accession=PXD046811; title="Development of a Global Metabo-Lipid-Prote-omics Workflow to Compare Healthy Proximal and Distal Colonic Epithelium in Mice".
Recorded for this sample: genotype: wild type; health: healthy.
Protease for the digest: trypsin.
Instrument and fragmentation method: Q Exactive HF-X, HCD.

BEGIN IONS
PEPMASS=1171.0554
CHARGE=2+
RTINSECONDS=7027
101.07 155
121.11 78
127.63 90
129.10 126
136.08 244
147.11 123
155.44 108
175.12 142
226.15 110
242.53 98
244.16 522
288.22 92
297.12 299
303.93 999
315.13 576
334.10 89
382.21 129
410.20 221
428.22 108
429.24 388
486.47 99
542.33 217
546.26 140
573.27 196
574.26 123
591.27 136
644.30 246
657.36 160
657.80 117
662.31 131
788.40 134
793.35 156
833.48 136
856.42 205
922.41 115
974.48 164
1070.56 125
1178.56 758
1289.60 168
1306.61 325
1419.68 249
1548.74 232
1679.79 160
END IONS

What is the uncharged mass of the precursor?
Take the m/z, subtract 1.00728, multiply what remains by 2, and you get 2340.096 Da.

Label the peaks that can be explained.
{"y1": 147.11, "y2": 244.16, "y4": 429.24, "y5": 542.33, "y6": 657.36, "y7": 788.40, "y8": 974.48, "y10": 1178.56, "y11": 1306.61, "y12": 1419.68, "y13": 1548.74, "y14": 1679.79, "b3": 315.13, "b4": 428.22, "b5": 591.27, "b6": 662.31, "b7": 793.35, "b8": 922.41, "y1-H2O": 129.10, "y2-H2O": 226.15, "y11-NH3": 1289.60, "b3-H2O": 297.12, "b4-H2O": 410.20, "b5-H2O": 573.27, "b5-NH3": 574.26, "b6-H2O": 644.30, "Imm-Q": 101.07, "Imm-Y": 136.08}

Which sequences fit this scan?
EGQLYAMELQGFWMDIGQPK (99%)

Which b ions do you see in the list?
b3, b4, b5, b6, b7 and b8.

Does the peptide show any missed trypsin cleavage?
None were missed.